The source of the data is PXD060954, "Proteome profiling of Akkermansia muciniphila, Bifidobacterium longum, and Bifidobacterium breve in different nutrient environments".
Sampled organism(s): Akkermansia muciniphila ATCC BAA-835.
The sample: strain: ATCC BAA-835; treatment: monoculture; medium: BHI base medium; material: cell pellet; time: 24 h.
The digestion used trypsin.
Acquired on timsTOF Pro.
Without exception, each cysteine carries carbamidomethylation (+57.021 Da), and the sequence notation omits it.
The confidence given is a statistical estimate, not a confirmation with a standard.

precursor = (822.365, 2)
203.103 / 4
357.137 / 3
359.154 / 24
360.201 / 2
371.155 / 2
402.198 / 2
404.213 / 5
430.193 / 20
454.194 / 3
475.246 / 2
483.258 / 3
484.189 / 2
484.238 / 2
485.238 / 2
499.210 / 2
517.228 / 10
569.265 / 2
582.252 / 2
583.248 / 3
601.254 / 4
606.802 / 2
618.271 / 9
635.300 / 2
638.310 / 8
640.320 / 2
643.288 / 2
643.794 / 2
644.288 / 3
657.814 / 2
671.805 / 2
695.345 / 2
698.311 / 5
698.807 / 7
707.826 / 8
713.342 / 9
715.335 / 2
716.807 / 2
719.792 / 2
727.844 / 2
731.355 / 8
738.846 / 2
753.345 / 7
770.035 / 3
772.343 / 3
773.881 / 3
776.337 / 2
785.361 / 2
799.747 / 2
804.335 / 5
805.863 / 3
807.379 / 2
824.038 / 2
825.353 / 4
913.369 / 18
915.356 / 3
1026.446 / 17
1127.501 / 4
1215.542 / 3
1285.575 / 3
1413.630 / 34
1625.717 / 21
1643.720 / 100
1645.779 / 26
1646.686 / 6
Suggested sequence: TEQASTICDYAQEK (secure, 99%)
PTMs: only the fixed ones | Explained intensity: 68% | Bonds covered: 10 of 13 | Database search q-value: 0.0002 | Termini: one end was not made by the enzyme | Residues the ladder does not order: T1-E2, Q12-K14
Peak identities: a2 at 203.10, b3 at 359.15, a4 at 402.20, y3 at 404.21, b4 at 430.19, y4 at 475.25, b5-18 at 499.21, b5 at 517.23, b6-17 at 601.25, b6 at 618.27, y5 at 638.31, y11^2 at 643.29, y11^2 M+1 at 643.79, y12-18^2 at 698.31, y12-17^2 at 698.81, b7-18 at 713.34, b7 at 731.36, y6 at 753.35, y7 at 913.37, y8 at 1026.45, y9 at 1127.50, y11 at 1285.58, y12 at 1413.63, precursor at 1643.72